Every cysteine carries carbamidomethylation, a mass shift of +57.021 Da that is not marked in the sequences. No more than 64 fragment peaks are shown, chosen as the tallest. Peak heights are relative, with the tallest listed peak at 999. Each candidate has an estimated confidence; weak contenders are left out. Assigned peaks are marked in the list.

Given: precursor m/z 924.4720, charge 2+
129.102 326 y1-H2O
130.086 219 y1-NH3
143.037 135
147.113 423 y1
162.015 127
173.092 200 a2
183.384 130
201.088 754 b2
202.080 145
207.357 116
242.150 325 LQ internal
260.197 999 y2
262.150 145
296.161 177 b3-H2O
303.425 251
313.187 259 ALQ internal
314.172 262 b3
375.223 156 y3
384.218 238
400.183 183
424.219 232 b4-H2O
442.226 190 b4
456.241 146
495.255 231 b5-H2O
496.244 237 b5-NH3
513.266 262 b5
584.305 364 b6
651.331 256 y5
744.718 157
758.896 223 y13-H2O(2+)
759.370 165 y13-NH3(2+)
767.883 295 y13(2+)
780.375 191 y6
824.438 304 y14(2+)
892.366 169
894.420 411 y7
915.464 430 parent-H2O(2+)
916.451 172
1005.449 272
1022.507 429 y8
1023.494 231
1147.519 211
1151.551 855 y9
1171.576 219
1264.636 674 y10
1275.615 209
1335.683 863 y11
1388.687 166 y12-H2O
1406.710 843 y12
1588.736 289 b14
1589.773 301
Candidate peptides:
- EALQAAIEKNEFEDIK | 99%
Modified residues: none
Elemental formula: C81H130N20O29
Precursor mass error: -1.0 ppm
Bond coverage: 13 of 15
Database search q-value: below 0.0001
Species: Bacillus atrophaeus

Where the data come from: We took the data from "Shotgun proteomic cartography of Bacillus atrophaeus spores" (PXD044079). Sample organism: Bacillus atrophaeus ATCC 9372. Sample conditions: strain: ATCC 9372; material: spores; extract: SDS-PAGE single band, trypsin digest. Proteins were digested with trypsin. Instrument: Q Exactive HF.